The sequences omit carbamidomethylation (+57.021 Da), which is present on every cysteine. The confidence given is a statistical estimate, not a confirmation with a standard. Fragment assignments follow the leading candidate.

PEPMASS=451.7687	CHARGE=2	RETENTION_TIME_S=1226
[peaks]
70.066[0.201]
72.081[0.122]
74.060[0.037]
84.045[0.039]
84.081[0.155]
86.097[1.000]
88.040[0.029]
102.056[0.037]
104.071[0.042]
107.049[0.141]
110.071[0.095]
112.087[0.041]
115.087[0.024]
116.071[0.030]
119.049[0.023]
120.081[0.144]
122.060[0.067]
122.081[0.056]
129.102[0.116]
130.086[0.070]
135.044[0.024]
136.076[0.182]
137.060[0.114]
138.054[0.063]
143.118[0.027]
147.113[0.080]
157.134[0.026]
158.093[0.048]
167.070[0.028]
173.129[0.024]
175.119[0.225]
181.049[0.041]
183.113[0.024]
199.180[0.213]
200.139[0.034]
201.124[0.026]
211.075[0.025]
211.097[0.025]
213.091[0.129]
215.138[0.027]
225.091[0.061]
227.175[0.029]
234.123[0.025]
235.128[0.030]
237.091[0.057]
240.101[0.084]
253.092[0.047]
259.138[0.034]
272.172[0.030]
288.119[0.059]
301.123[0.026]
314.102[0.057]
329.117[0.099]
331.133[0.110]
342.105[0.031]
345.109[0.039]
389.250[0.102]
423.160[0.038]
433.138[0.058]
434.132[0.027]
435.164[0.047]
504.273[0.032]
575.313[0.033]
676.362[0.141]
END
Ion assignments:
imm. T: 74.060
imm. L/I: 86.097
imm. D: 88.040
imm. R-NH3: 112.087
y1-NH3: 158.093
y1: 175.119
a2: 199.180
b2: 227.175
y2-NH3: 259.138
int(TAD): 288.119
y3: 389.250
y4: 504.273
y5: 575.313
y6: 676.362
Potential peptides:
1) LITADLTR, probability 99%
Modified residues: none; Calculated monoisotopic mass: 901.5233 Da; Error: -0.5 ppm; Share of listed intensity explained: 39%; Bond coverage: 5 of 7; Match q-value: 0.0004; From protein: cAMP-dependent protein kinase type 2 (TPK2, P06245); Location: 299-306; Protein's organism: Saccharomyces cerevisiae; Observed mass: 901.523 Da; Order not fixed by the main ion series: L6-T7

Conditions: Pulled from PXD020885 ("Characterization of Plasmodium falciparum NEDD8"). organism=Saccharomyces cerevisiae. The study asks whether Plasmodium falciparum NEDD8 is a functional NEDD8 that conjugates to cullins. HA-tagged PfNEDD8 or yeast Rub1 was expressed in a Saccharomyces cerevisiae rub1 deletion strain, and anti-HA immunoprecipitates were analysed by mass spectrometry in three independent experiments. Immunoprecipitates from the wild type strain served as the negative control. Recorded for this sample: strain: BY4741; material: anti-HA immunoprecipitate of cell lysate; genotype: rub1 deletion expressing HA-tagged P. falciparum NEDD8; treatment: anti-HA immunoprecipitation; medium: YPD; extract: in-gel tryptic digest. The digestion used trypsin. Mass spectrometer: Q Exactive HF. Fragmentation method: HCD.